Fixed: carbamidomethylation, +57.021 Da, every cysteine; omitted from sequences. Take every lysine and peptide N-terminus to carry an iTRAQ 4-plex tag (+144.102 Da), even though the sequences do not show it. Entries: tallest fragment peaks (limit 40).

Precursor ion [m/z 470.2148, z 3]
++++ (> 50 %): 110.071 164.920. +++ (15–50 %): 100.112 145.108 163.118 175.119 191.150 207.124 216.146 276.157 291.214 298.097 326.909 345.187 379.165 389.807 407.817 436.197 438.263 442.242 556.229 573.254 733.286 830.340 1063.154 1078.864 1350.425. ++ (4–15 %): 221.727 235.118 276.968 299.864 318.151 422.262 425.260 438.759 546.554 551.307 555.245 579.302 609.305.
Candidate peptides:
1. AEPHPCHTCR (99%)
Mods: only the fixed ones | Mass error: -2.3 ppm | Backbone bonds with an ion: 8 of 9 | From protein: Protein disulfide isomerase Creld1 (Creld1, Q91XD7) | Organism: Mus musculus | Residues whose order the peaks leave open: T8-C9
Matched peaks:
110.071: Imm-H
145.108: whole tag
175.119: y(1)
207.124: PH-CO internal
216.146: b(1)
235.118: PH internal
298.097: CH internal
345.187: b(2)
436.197: y(3)
442.242: b(3)
551.307: a(4)
555.245: y(4)-H2O
556.229: y(4)-NH3
573.254: y(4)
579.302: b(4)
733.286: y(5)
830.340: y(6)

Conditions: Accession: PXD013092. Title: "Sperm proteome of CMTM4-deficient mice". The sample is from Mus musculus. Sample conditions: material: sperm; itraq mix: Cmtm4 knockout and wild type. Proteins were digested with trypsin. Measured on Q Exactive.